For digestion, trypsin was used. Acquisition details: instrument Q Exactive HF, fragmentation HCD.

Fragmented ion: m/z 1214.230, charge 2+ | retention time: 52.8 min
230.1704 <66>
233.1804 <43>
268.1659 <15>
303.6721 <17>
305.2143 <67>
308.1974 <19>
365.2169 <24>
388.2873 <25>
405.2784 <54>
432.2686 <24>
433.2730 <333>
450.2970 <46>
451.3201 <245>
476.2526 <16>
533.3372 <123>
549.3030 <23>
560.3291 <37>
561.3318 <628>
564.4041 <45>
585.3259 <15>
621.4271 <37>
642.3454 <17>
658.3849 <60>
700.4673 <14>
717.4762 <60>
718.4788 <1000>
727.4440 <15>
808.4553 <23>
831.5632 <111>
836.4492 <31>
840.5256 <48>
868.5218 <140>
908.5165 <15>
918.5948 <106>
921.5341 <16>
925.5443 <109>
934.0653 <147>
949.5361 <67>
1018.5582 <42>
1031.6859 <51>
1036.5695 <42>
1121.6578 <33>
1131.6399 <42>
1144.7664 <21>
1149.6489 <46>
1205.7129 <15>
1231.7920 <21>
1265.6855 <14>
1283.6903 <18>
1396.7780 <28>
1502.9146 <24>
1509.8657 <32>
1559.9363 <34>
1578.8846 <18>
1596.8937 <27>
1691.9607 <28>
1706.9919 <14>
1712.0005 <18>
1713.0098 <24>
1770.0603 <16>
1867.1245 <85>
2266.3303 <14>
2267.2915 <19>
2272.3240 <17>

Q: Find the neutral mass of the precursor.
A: 2426.445 Da, i.e. (m/z − 1.00728) × 2.

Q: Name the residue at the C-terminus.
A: Residue: lysine (K).

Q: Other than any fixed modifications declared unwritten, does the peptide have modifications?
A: Yes. Mods: a TMTpro tag on the N-terminus and a TMTpro tag on K18.

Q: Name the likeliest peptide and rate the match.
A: (tmtpro)-QQPPLGPSSSLLSLPGLK(tmtpro)
Certainty: 99%

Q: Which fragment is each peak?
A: 268.1659: int. PLG, 305.2143: whole tag, 308.1974: int. PPL, 365.2169: int. PPLG, 405.2784: a_1, 433.2730: b_1, 451.3201: y_1, 533.3372: a_2, 549.3030: int. PPLGPS, 561.3318: b_2, 564.4041: y_2, 585.3259: int. PSSSLL, 621.4271: y_3, 658.3849: b_3, 700.4673: y_4-H2O, 718.4788: y_4, 831.5632: y_5, 840.5256: a_5, 868.5218: b_5, 908.5165: b_6-NH3, 918.5948: y_6, 925.5443: b_6, 934.0653: y_16²⁺, 1031.6859: y_7, 1144.7664: y_8, 1205.7129: parent-NH3²⁺, 1231.7920: y_9, 1265.6855: b_10-H2O, 1283.6903: b_10, 1396.7780: b_11, 1502.9146: y_12, 1509.8657: b_12, 1559.9363: y_13, 1578.8846: b_13-H2O, 1596.8937: b_13, 1691.9607: b_14-H2O, 1770.0603: y_15, 1867.1245: y_16